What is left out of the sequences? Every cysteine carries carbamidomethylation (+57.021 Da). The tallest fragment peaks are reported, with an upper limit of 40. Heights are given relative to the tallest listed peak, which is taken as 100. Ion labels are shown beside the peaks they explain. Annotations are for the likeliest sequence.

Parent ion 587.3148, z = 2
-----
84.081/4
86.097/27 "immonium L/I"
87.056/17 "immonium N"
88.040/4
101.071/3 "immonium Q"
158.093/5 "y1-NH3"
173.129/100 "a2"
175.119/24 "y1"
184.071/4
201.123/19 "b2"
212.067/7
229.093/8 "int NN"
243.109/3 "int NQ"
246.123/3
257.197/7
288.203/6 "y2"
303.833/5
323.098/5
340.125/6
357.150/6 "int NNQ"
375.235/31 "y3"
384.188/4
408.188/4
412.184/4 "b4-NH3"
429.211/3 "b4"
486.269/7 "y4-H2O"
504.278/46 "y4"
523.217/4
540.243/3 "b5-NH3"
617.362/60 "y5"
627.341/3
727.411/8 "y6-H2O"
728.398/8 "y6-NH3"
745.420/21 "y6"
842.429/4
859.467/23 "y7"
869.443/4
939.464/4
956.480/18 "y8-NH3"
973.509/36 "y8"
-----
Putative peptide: SLNNQIESIR
Probability: 99%
Mods: none | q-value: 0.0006 | Protein: Collagen alpha-1(II) chain (Col2a1, P28481) | Protein positions: 1261-1270 | Order taken from the database: S1-L2

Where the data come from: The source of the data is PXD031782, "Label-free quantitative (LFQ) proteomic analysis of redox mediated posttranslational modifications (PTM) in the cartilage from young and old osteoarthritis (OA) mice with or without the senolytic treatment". organism=Mus musculus. Conditions of this sample: strain: C57BL/6; material: knee joint cartilage; health: osteoarthritis (anterior cruciate ligament transection). Proteins were cut into peptides with trypsin. The instrument used was Q Exactive HF.